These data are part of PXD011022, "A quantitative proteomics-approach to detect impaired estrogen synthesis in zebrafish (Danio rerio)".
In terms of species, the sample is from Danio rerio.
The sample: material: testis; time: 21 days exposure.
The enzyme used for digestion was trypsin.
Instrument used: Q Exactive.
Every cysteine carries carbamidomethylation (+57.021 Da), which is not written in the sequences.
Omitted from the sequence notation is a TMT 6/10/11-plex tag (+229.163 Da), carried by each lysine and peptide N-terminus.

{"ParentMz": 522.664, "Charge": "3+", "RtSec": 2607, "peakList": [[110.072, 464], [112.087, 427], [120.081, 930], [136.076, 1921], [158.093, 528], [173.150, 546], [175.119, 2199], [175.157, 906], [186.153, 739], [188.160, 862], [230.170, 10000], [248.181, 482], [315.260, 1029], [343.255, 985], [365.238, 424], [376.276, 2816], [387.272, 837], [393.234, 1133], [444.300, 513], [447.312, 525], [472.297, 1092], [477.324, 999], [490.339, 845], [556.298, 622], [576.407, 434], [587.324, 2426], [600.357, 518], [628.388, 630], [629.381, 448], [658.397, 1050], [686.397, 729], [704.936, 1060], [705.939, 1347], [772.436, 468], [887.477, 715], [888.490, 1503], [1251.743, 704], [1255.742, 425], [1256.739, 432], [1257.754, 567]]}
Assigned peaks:
230.170: whole tag
376.276: y1+
587.324: b3+
472.297: b2+
658.397: a4+
315.260: a1+
343.255: b1+
120.081: immonium F
490.339: y4++
686.397: b4+
444.300: a2+
Leading candidate: IEDVFKK
Estimated confidence: 98%
Theoretical neutral mass: 1564.9797 Da | Bond coverage: 5 of 6 | Order not shown by the fragments: F5-K6